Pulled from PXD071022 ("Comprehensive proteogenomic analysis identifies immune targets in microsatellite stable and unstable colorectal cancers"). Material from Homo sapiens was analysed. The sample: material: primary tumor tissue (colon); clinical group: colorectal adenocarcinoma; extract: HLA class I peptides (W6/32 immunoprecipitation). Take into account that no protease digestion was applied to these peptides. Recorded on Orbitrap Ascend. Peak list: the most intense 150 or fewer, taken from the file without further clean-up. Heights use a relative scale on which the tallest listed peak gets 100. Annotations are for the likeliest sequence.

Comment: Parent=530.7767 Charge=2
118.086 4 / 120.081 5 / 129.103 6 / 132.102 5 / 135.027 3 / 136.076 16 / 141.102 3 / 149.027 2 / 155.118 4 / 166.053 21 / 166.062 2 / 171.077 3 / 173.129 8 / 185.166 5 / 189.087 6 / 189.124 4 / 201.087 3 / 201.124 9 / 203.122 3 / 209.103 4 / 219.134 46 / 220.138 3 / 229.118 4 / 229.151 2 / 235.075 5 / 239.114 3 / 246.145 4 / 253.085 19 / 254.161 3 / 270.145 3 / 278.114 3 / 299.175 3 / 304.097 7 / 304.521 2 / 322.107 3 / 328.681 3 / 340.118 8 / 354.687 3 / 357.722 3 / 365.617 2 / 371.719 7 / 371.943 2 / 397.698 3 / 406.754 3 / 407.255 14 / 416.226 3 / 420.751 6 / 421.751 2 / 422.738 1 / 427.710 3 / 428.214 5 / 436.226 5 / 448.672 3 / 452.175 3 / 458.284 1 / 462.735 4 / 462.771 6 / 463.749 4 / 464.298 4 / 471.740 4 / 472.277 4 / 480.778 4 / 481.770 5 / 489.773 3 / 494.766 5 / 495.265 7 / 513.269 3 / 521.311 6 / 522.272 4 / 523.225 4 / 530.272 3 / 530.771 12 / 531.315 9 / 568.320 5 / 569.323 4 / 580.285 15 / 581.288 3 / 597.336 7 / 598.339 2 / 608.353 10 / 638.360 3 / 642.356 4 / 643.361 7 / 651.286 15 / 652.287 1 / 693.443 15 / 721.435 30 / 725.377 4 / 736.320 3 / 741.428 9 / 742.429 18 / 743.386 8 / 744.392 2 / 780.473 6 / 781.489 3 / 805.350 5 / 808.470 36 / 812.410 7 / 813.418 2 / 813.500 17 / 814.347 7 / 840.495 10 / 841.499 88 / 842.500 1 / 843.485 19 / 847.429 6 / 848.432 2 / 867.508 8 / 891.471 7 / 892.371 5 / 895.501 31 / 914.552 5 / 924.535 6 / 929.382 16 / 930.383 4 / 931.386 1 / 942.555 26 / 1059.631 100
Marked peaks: y1 (166.053), y2 (253.085), y3 (340.118), b2 (254.161), b4 (464.298), b6 (608.353), b7 (721.435), b8 (808.470), b9 (895.501), y2-CH4SO (189.087), y2-H2O (235.075), y3-H2O (322.107), a7 (693.443), a8 (780.473), a9 (867.508)
Best hit: RPPIGSISSM(+15.99) (confidence 99%)
PTMs: oxidation on M10
Formula: C44H77N13O15S
Calculated monoisotopic mass: 1059.5383 Da
Bond coverage: 6 of 9
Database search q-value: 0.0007
Protein match: Dysbindin domain-containing protein 2 (DBNDD2, Q9BQY9)
Protein positions: 144-153
Neutral mass: 1059.539 Da
Residues the ladder does not order: R1-P2, P3-I4, G5-S6